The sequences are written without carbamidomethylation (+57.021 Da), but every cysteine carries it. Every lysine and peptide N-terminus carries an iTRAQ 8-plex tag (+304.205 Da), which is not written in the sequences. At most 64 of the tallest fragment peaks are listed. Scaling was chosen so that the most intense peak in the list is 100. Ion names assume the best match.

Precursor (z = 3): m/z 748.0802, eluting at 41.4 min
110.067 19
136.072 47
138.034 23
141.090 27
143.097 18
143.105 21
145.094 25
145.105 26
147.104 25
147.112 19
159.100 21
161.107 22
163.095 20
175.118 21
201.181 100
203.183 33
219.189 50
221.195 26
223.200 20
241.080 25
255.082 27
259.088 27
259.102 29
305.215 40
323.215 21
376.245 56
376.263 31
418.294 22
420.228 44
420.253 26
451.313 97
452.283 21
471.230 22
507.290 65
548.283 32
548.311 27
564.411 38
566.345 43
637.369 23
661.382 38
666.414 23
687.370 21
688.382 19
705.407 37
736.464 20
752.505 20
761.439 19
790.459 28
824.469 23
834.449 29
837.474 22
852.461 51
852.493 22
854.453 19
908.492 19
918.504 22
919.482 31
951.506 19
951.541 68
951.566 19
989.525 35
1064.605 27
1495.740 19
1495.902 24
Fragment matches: y1 = 451.31 | y2 = 566.35 | y4 = 736.46 | b1 = 376.25 | b2 = 507.29 | b5 = 852.46 | b6 = 951.54 | b7 = 1064.61 | y10-H2O++ = 637.37 | b4-H2O = 687.37 | b5-H2O = 834.45 | a5 = 824.47 | whole tag = 305.22
Candidate peptides: {"AMPTFVLLNGGTAVDK": "90%"}
PTMs: only the fixed ones | Calculated mass: 2241.2652 Da | Observed mass: 2241.219 Da

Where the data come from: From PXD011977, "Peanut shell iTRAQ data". The sample is from Arachis hypogaea. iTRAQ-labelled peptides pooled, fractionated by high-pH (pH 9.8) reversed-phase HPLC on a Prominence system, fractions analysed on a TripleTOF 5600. Sample conditions: run type: fraction series; material: shell; extract: high-pH reversed-phase peptide fraction; itraq channels: mixed treatment conditions. Digestion protease: trypsin. Analysis was carried out on TripleTOF 5600.